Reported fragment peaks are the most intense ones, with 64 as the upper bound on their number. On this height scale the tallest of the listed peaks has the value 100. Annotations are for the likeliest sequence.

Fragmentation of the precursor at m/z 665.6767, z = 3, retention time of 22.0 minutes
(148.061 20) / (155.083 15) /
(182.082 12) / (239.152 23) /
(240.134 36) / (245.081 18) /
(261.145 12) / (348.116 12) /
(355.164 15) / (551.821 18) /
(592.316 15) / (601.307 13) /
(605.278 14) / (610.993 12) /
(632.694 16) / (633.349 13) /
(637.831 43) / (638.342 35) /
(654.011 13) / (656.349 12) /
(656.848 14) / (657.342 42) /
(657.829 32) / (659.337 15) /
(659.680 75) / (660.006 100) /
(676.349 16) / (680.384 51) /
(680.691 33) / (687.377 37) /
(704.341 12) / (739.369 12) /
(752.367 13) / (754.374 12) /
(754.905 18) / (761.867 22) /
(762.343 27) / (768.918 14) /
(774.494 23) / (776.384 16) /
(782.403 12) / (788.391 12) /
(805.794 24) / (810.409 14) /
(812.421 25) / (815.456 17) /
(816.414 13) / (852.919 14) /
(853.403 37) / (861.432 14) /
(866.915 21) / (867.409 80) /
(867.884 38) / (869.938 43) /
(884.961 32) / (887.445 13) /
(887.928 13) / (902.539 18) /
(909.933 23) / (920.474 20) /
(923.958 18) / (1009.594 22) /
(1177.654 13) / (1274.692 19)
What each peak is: y7+ at 774.494; y8+ +Q at 902.539; y10++ +EA at 551.821; y12+ +GD at 1274.692; y12++ at 637.831; y13++ +V at 687.377; y14++ +Y at 768.918; y15++ +S at 812.421; y16++ +D at 869.938; y16-NH3++ at 861.432; b2-H2O+ at 239.152; b2-NH3+ at 240.134; b3-NH3+ at 355.164; b6-NH3+ at 704.341; b14-NH3++ at 788.391; precursor-H2O+++ at 659.680; precursor-NH3+++ at 660.006
What it could be:
1. QKDSYVGDEAQSKRGILT	good
Mods: none | Chemical formula: C84H139N25O31 | Error: +0.7 ppm | Bonds covered: 8 of 17 | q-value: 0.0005 | Observed mass: 1994.008 Da | Order not fixed by the main ion series: Q1-K2, G7-D8, E9-A10, S12-T18

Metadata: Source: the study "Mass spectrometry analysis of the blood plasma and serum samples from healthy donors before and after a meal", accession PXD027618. Species: Homo sapiens. Healthy donors gave serum before a meal and 3, 5, 7 and 9 h after a meal to follow how microbiota-derived (non-human) peptides in the bloodstream change over time after food intake. Serum peptidomes were searched against a combined human and human-microbiota protein database. Sample details: material: blood serum; clinical group: healthy; extract: endogenous peptides (below 10 kDa ultrafiltrate, C18 desalted). The experiment did not involve protease digestion of the sample. Instrument | Q Exactive HF.